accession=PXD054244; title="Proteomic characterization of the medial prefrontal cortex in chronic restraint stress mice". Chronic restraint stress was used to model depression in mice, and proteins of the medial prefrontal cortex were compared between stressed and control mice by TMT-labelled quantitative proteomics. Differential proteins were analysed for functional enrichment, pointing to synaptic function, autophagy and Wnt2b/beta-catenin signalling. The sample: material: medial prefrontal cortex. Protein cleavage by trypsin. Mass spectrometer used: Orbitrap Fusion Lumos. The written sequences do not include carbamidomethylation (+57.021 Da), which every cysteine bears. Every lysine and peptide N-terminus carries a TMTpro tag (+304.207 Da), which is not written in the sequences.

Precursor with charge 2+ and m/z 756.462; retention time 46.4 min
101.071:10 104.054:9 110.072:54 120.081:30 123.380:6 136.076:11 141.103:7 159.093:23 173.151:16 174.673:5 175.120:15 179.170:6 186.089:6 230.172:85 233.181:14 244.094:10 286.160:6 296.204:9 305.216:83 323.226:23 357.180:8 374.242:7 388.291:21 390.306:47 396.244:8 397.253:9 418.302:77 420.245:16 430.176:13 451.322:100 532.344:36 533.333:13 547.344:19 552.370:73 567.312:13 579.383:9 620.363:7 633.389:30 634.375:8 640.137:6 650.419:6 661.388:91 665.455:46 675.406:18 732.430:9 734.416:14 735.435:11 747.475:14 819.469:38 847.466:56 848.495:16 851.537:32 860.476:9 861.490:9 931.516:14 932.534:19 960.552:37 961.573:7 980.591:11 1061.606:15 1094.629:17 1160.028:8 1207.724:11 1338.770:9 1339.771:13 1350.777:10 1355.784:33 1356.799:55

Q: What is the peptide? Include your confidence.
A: INEWLTK
P(correct): 0.99

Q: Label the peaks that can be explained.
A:
- 159.093: immonium W
- 244.094: int(NE)
- 305.216: tag ion
- 390.306: a1
- 418.302: b1
- 430.176: int(NEW)
- 451.322: y1
- 532.344: b2
- 552.370: y2
- 633.389: a3
- 661.388: b3
- 665.455: y3
- 819.469: a4
- 847.466: b4
- 851.537: y4
- 960.552: b5
- 1061.606: b6
- 1094.629: y6

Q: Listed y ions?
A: y1, y2, y3, y4 and y6.